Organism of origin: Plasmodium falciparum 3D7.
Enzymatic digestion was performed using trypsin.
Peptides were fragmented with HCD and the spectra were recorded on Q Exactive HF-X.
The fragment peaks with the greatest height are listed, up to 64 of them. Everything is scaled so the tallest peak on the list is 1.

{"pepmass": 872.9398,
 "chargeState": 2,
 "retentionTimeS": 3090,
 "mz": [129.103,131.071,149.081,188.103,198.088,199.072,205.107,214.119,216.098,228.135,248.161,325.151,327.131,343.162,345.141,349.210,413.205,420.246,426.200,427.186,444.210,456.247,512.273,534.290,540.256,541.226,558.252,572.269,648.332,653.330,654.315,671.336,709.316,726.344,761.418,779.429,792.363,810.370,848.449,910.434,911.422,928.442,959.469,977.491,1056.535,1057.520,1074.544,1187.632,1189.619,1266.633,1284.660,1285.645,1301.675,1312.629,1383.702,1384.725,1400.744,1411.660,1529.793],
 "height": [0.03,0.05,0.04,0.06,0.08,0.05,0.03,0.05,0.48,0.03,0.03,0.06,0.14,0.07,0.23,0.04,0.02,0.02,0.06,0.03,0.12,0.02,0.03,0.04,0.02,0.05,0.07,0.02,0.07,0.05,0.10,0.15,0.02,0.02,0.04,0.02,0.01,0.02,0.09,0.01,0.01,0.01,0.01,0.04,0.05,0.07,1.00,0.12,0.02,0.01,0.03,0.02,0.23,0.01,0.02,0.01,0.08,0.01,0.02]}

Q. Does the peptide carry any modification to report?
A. Nope.

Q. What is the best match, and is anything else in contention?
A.
#1 NTEVNLPESLNNATTK (very strong, 99%)

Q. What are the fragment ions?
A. 129.103 (y1-H2O+), 188.103 (a2+), 198.088 (b2-H2O+), 199.072 (b2-NH3+), 214.119 (internal VN), 216.098 (b2+), 228.135 (internal NL), 248.161 (y2+), 325.151 (internal EVN-H2O), 327.131 (b3-H2O+), 343.162 (internal EVN), 345.141 (b3+), 349.210 (y3+), 420.246 (y4+), 426.200 (b4-H2O+), 427.186 (b4-NH3+), 444.210 (b4+), 456.247 (internal EVNL), 534.290 (y5+), 541.226 (b5-NH3+), 558.252 (b5+), 648.332 (y6+), 653.330 (b6-H2O+), 654.315 (b6-NH3+), 671.336 (b6+), 761.418 (y7+), 848.449 (y8+), 977.491 (y9+), 1056.535 (y10-H2O+), 1057.520 (y10-NH3+), 1074.544 (y10+), 1187.632 (y11+), 1301.675 (y12+), 1383.702 (y13-NH3+), 1400.744 (y13+), 1529.793 (y14+)